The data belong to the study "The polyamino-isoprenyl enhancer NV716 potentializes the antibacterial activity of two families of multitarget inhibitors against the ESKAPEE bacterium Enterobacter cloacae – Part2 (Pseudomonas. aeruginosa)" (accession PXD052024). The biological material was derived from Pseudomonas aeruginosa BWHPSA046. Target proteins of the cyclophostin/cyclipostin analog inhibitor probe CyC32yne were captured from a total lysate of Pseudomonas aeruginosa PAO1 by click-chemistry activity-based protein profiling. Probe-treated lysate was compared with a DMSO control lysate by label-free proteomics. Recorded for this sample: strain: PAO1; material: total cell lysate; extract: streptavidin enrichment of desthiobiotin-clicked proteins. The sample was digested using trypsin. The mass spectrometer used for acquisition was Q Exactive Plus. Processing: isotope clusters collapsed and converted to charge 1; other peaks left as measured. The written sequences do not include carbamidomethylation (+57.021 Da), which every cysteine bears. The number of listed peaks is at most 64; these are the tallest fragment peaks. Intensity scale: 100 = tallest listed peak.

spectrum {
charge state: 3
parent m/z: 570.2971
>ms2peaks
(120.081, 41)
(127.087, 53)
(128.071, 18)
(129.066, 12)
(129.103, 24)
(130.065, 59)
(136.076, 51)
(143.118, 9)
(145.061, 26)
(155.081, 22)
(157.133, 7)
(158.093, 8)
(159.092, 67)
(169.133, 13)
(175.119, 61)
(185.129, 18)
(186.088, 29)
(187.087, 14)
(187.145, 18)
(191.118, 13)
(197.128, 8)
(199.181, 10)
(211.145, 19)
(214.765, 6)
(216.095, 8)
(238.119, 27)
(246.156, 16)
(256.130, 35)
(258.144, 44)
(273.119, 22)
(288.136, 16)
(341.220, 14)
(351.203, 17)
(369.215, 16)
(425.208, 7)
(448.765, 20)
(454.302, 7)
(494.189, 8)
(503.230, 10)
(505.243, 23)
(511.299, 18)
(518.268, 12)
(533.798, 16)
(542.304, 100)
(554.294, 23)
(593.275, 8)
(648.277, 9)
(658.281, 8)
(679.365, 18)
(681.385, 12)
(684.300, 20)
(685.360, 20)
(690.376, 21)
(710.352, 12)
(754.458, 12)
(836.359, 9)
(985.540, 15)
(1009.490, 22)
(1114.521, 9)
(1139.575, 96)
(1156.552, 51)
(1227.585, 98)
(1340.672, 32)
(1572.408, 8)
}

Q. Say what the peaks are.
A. y1 = 175.119, y2 = 246.156, y6 = 542.304, y7 = 679.365, y10 = 1009.490, y10^2+ = 505.243, y11 = 1156.552, y12 = 1227.585, y13 = 1340.672, b2 = 155.081, b3 = 256.130, b4 = 369.215, y1-17 = 158.093, b3-18 = 238.119, b4-18 = 351.203, a2 = 127.087, a4 = 341.220, internal GA = 129.066, internal IA-28 = 157.133, internal IA = 185.129, imm. F = 120.081

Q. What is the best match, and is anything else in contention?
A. GPTLIAFSNEHPGAAAR
Match confidence: 99%